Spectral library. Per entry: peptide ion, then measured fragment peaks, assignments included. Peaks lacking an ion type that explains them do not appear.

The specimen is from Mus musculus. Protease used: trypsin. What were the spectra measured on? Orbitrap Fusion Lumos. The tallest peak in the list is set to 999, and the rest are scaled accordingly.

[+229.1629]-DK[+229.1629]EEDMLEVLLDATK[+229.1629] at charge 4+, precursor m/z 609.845
201.124	26	int EV-CO
227.176	26	int LL
229.119	57	int EV
230.170	269	tag ion
342.203	35	int LEV
345.198	32	b1
376.276	369	y1
477.324	278	y2
480.774	32	b4²⁺
530.351	55	y3-H2O
538.288	568	b5²⁺
548.361	243	y3
603.808	430	b6²⁺
645.378	53	y4-H2O
660.350	350	b7²⁺
663.388	287	y4
715.867	26	b8-H2O²⁺
724.872	999	b8²⁺
774.406	167	b9²⁺
774.907	226	b9²⁺ iso1
776.472	110	y5
1448.739	32	b8
P(correct): 99%

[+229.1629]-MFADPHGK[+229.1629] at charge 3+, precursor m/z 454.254
120.081	165	F immonium
167.093	29	int HG-CO
195.088	66	int HG
207.124	100	int PH-CO
230.170	999	tag ion
235.119	174	int PH
285.682	662	y3²⁺
333.216	136	a1
361.211	164	b1
376.276	530	y1
433.297	959	y2
480.285	42	a2
508.279	175	b2
551.322	37	a3
570.356	129	y3
579.317	120	b3
694.344	426	b4
P(correct): 99%